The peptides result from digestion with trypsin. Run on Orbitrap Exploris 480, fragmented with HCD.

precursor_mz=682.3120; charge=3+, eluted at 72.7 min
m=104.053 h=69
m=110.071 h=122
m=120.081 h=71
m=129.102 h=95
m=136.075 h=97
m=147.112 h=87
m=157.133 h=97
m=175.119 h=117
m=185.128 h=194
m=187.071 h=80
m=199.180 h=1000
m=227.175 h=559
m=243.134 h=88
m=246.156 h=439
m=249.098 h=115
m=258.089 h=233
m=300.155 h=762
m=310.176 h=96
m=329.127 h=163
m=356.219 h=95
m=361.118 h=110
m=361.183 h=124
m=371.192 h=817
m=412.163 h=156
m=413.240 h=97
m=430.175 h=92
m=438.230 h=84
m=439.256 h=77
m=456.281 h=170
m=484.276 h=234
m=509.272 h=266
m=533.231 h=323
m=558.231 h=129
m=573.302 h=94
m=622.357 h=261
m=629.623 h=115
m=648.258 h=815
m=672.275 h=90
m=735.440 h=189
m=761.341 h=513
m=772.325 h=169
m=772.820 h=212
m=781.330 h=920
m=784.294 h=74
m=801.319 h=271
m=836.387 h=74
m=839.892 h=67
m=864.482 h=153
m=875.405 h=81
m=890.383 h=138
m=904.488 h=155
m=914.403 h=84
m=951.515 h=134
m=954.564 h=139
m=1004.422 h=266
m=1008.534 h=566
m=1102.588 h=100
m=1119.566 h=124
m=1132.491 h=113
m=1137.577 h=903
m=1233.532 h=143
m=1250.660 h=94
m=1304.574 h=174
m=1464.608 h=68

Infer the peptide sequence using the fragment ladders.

For precursor m/z 682.3120 and charge 3+: neutral mass 2043.914 Da.

Series: y; read from: C-terminus; start: water plus a proton (19.018):
y1 175.119: +156.101 = R
y2 246.156: +71.037 = A
y3 361.183: +115.027 = D
y5 533.231: +172.048 = a gap (could be D + G, in either order)
y6 648.258: +115.027 = tentatively D
y7 761.341: +113.083 = L/I
y8 890.383: +129.042 = E
y9 1004.422: +114.039 = N
y10 1132.491: +128.069 = Q
y11 1233.532: +101.041 = T
y12 1304.574: +71.042 = A
y13 1464.608: +160.034 = C(+57.02)
What remains between the final y ion and the whole peptide (MH+)? 580.31 = an unread stretch

Start at 1.007 (a proton) and follow the b series from the N-terminus:
b? 187.071: +186.064 = a gap (could be W, or A + D, or E + G, in either order)
b? 300.155: +113.084 = L/I
b? 371.192: +71.037 = A
b? 484.276: +113.084 = L/I

Between the cleavages of b 484.276 and y 1464.608, by the precursor mass: 97.04 = P

What the steps support is <186.064>LALPC[Carbamidomethyl]ATQNEL<115.027><172.048>DAR; they leave the rest open. I and L are not distinguished.

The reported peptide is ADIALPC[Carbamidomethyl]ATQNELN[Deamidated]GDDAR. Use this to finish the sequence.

186.064: AD, 186.064 by calculation
115.027: N[Deamidated], 115.027 by calculation
172.048: GD, 172.048 by calculation
The whole peptide comes to 2043.917 Da, against 2043.914 measured.

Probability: 0.99
Ions assigned:
internal IA-CO: 157.133
y1: 175.119
internal IA: 185.128
b2: 187.071
internal EL: 243.134
y2: 246.156
internal PC[Carbamidomethyl]: 258.089
b3: 300.155
internal PC[Carbamidomethyl]A: 329.127
y3: 361.183
b4: 371.192
internal DIAL: 413.240
internal PC[Carbamidomethyl]AT: 430.175
a5: 456.281
b5: 484.276
y5: 533.231
y10-NH3++: 558.231
y6: 648.258
internal PC[Carbamidomethyl]ATQN: 672.275
y7: 761.341
y14-H2O++: 772.325
y14-NH3++: 772.820
y14++: 781.330
y8: 890.383
y9: 1004.422
y10: 1132.491
y11: 1233.532
y12: 1304.574
y13: 1464.608